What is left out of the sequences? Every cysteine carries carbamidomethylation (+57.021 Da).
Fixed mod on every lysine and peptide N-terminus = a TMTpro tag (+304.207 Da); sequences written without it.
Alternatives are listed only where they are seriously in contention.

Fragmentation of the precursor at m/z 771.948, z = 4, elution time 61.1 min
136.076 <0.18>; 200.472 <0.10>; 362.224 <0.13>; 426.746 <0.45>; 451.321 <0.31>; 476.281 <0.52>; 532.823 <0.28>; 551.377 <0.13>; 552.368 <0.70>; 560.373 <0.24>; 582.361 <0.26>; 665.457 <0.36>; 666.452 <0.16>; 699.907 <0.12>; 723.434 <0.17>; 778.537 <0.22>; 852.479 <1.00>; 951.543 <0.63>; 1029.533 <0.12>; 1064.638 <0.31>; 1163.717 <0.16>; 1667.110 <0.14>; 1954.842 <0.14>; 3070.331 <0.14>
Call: LAAYEVLVMLADSSPSNLQIITK (prob. 0.90)
Mods: only the fixed ones | Backbone bonds with an ion: 10 of 22 | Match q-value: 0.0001 | From protein: Ubiquitin carboxyl-terminal hydrolase 24 (Usp24, B1AY13) | Protein positions: 1632-1654 | Protein's organism: Mus musculus
Peak labels:
mz,ion
852.479,b5
552.368,y2
951.543,b6
665.457,y3
1064.638,b7
451.321,y1
560.373,b3
778.537,y4
136.076,imm Y
723.434,b4
1163.717,b8

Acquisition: Sample origin: Mus musculus. Sample conditions: material: medial prefrontal cortex. Protease used: trypsin. Spectra from Orbitrap Fusion Lumos.